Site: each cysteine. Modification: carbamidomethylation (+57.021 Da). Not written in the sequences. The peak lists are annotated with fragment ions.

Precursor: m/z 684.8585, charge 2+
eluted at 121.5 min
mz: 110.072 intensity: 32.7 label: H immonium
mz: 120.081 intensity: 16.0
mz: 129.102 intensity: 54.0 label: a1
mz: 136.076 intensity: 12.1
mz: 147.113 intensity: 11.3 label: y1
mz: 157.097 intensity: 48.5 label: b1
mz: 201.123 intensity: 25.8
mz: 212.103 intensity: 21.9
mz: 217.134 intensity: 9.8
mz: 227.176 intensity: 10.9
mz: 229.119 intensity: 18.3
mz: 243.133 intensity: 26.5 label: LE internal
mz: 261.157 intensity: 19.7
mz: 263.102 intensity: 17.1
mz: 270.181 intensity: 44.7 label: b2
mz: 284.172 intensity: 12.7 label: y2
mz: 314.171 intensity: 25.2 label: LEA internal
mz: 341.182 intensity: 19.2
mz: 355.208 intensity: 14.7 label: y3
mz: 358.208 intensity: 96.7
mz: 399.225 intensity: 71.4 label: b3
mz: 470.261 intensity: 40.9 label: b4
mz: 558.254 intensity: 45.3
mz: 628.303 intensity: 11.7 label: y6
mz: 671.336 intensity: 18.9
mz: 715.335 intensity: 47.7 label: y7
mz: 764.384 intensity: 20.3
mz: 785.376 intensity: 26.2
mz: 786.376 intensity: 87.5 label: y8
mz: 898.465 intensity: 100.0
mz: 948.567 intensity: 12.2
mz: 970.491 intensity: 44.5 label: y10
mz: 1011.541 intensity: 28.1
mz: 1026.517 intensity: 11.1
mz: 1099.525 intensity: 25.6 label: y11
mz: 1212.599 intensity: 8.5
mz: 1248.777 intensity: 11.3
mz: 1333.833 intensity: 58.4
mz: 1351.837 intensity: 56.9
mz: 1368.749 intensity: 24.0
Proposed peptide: [Carbamyl]-ILEALASSADAHK
Estimated confidence: probable, 90%
Mods: carbamylation on the N-terminus
Monoisotopic mass: 1367.7045 Da
Explained intensity: 47%
Backbone bonds with an ion: 10 of 12
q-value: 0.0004
Protein: Leucyl-cystinyl aminopeptidase (Lnpep, P97629)
Position in protein: 893-905
Measured neutral mass: 1367.702 Da
Order not shown by the fragments: S8-D10

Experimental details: Source species: Rattus norvegicus. Proteins were proteolysed with trypsin. Acquisition instrument: Q Exactive.